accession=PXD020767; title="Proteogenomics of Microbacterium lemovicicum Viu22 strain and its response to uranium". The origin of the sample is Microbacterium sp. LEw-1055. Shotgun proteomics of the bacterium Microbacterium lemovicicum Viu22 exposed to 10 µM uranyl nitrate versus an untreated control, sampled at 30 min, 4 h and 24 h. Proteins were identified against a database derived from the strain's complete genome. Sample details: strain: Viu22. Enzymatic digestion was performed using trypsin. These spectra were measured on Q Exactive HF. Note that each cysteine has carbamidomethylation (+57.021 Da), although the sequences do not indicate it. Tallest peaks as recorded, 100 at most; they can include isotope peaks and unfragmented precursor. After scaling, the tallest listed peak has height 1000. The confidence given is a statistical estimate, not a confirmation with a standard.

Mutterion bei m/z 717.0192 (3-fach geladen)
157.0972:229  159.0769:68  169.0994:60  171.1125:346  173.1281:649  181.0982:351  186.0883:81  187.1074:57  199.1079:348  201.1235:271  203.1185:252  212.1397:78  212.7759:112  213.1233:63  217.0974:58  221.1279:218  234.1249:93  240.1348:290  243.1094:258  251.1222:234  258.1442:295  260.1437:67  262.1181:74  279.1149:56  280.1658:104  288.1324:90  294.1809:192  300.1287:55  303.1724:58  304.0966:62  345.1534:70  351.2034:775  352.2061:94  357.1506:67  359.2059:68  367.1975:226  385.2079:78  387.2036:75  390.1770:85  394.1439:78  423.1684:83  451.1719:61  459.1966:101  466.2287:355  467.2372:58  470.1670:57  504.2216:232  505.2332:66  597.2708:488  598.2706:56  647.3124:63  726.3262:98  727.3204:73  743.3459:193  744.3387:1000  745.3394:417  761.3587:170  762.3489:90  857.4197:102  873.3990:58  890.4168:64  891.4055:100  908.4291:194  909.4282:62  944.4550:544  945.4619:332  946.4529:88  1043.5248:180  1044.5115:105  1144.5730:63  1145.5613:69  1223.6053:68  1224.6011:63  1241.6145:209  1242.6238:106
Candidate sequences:
* VGTFGGQNFPTVSIFMDGFK [0.99]
PTMs: none
Calculated monoisotopic mass: 2148.0350 Da
Matched intensity: 81%
Backbone bonds with an ion: 14 of 19
Measured neutral mass: 2148.036 Da
Stretches of unproven order: V1-G2, F4-Q7, F19-K20
Identified fragments: {"157.0972": "b(2)", "159.0769": "int(GT)", "171.1125": "int(PT-CO)", "173.1281": "int(TV-CO)", "181.0982": "int(PT-H2O)", "186.0883": "int(GQ)", "187.1074": "int(VS)", "199.1079": "int(PT)", "201.1235": "int(TV)", "234.1249": "int(NF-CO)", "240.1348": "b(3)-H2O", "243.1094": "int(QN)", "251.1222": "int(FM-CO)", "258.1442": "b(3)", "262.1181": "int(NF)", "279.1149": "int(FM)", "294.1809": "y(2)", "300.1287": "int(GQN)", "304.0966": "int(MDG)", "351.2034": "y(3)", "352.2061": "y(3) isotope", "357.1506": "int(GGQN)", "385.2079": "int(PTVS)", "387.2036": "b(4)-H2O", "390.1770": "int(QNF)", "394.1439": "int(FMD)", "466.2287": "y(4)", "597.2708": "y(5)", "598.2706": "y(5) isotope", "647.3124": "b(7)", "726.3262": "y(6)-H2O", "727.3204": "y(6)-NH3", "743.3459": "b(8)-H2O", "744.3387": "y(6)", "745.3394": "y(6) isotope", "761.3587": "b(8)", "857.4197": "y(7)", "890.4168": "b(9)-H2O", "891.4055": "b(9)-NH3", "908.4291": "b(9)", "909.4282": "b(9) isotope", "944.4550": "y(8)", "945.4619": "y(8) isotope", "946.4529": "y(17)++", "1043.5248": "y(9)", "1144.5730": "y(10)", "1223.6053": "y(11)-H2O", "1224.6011": "y(11)-H2O isotope", "1241.6145": "y(11)", "1242.6238": "y(11) isotope"}